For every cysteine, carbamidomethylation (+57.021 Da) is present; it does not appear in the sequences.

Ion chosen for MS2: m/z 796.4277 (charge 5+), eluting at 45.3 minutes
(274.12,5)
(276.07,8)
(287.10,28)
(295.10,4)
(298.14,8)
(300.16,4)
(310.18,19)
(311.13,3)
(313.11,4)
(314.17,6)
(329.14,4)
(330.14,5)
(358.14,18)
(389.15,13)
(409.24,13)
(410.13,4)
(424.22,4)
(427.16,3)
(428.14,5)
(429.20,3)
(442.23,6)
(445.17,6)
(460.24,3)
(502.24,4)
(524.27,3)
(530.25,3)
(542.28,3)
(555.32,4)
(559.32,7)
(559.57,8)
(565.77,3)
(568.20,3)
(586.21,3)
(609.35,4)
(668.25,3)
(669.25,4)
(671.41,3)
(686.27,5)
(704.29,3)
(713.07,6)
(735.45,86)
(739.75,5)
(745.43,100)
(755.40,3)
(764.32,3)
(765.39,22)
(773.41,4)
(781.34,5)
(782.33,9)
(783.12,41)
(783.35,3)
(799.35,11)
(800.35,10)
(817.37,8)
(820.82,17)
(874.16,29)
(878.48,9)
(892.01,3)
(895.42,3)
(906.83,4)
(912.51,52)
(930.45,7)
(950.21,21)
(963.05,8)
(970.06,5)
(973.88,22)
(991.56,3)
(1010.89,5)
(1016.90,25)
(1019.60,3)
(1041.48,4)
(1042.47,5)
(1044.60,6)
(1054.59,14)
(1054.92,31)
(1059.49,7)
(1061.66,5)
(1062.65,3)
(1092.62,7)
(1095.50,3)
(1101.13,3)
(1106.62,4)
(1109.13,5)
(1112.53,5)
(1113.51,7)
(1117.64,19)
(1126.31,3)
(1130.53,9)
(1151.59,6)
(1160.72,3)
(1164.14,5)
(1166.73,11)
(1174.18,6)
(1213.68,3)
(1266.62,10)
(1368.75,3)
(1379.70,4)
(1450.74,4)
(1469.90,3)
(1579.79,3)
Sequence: DGNASGTTLLEALDCILPPTRPTDKPLRLPLQDVYK
Probability correct: 0.99
Lower-ranked matches: none
Chemical formula: C175H289N47O56S
Calculated monoisotopic mass: 3977.0932 Da
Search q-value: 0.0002
Peaks accounted for: y2 310.18, y3 409.24, y4 524.27, y11^2 671.41, y12 1469.90, y12^2 735.45, y15^2 892.01, y16^2 970.06, y18^3 713.07, y19^2 1117.64, y19^3 745.43, y20^2 1174.18, y20^3 783.12, y21^3 820.82, y22^3 874.16, y23^3 912.51, y24^3 950.21, y25^3 973.88, y26^3 1016.90, y27^3 1054.59, b3 287.10, b4 358.14, b5 445.17, b8 704.29, b9 817.37, b10 930.45, b11 1059.49, b12 1130.53, y19-17^2 1109.13, b5-18 427.16, b5-17 428.14, b7-17 586.21, b8-18 686.27, b9-18 799.35, b9-17 800.35, b11-18 1041.48, b11-17 1042.47, b12-18 1112.53, b12-17 1113.51, a4 330.14, int. CI 274.12, int. DC 276.07, int. ALD 300.16, int. LEA 314.17, int. LDC 389.15, int. EALD 429.20, int. PTDK 442.23, y27^3 iso1 1054.92

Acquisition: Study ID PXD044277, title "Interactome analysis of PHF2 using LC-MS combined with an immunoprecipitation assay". The sample under study is from Homo sapiens. The sample: strain: HepG2; material: cells; genotype: overexpression of Flag/SBP-tagged PHF2; extract: streptavidin affinity pull-down; treatment: bait: Flag/SBP-PHF2. Proteins were subjected to digestion with trypsin. Instrument and fragmentation method: Q Exactive, HCD.